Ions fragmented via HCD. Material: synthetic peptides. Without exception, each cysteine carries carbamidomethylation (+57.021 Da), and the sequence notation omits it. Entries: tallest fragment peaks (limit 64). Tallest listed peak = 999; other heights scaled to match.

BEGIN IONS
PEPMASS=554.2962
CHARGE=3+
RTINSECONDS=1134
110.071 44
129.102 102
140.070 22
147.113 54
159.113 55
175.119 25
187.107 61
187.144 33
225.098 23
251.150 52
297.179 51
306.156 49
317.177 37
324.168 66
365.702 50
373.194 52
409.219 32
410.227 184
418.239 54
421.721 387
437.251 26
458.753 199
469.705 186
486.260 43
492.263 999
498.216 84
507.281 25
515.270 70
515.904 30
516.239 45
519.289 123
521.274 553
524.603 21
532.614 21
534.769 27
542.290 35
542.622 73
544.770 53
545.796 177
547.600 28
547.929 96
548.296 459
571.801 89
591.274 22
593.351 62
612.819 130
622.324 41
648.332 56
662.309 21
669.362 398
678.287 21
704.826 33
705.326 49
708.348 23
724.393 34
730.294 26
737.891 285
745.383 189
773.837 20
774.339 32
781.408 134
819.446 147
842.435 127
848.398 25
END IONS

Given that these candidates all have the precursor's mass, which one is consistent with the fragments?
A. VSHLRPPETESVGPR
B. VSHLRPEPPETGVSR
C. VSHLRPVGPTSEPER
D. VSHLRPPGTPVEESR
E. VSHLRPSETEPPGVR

B, VSHLRPEPPETGVSR. Matched b and y ions by option: 14 for A, 24 for B, 11 for C, 11 for D and 11 for E.

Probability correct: 99%
Interpreted peaks: 110.071 (imm. H), 159.113 (a2), 175.119 (y1), 187.107 (b2), 225.098 (int SH), 251.150 (int HL), 297.179 (b5 2+), 306.156 (b3-H2O), 324.168 (b3), 373.194 (y7 2+), 410.227 (b7 2+), 418.239 (y4), 421.721 (y8 2+), 437.251 (b4), 458.753 (b8 2+), 492.263 (y13 3+), 507.281 (b9 2+), 519.289 (y5), 521.274 (y14 3+), 534.769 (y10 2+), 548.296 (precursor-H2O 3+), 571.801 (b10 2+), 593.351 (b5), 612.819 (y11 2+), 622.324 (b11 2+), 648.332 (y6), 669.362 (y12 2+), 737.891 (y13 2+), 745.383 (y7), 781.408 (y14 2+), 819.446 (b7), 842.435 (y8)